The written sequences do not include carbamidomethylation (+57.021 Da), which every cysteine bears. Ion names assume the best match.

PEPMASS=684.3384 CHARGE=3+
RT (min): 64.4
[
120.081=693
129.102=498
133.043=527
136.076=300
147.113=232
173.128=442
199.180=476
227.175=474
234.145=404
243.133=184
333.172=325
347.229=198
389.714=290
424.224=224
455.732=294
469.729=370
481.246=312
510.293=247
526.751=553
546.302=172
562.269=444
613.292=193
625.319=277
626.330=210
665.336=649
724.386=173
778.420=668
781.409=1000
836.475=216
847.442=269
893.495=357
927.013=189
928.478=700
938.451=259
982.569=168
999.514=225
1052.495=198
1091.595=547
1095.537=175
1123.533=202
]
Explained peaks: 781.409 y7, 928.478 y8, 120.081 F immonium, 778.420 b6, 665.336 b5, 526.751 b8++, 133.043 C(cam) immonium, 129.102 y1-H2O, 562.269 b9++, 234.145 y2, 469.729 b7++, 333.172 b5++, 136.076 Y immonium, 455.732 y8-H2O++, 389.714 b6++, 625.319 y5, 938.451 b7, 510.293 y4, 147.113 y1, 999.514 y9, 1123.533 b9, 347.229 y3, 1052.495 b8, 243.133 internal IE, 1095.537 y10-H2O, 724.386 y6
Best candidate: HRIEELCNAFGVDYLSK
Match probability: 99%
Close rivals: n/a
Formula: C90H139N25O28S | Monoisotopic mass: 2049.9942 Da | Precursor error: -0.4 ppm | Bonds covered: 12 of 16 | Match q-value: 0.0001 | Protein's organism: Fervidobacterium pennivorans | Order not shown by the fragments: H1-E5

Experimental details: Source organism: Fervidobacterium pennivorans DSM 9078. Sample conditions: strain: DSM 9078; genome: CP003260. The protein sample was treated with trypsin for digestion. Tandem mass spectra were obtained on Orbitrap Exploris 480.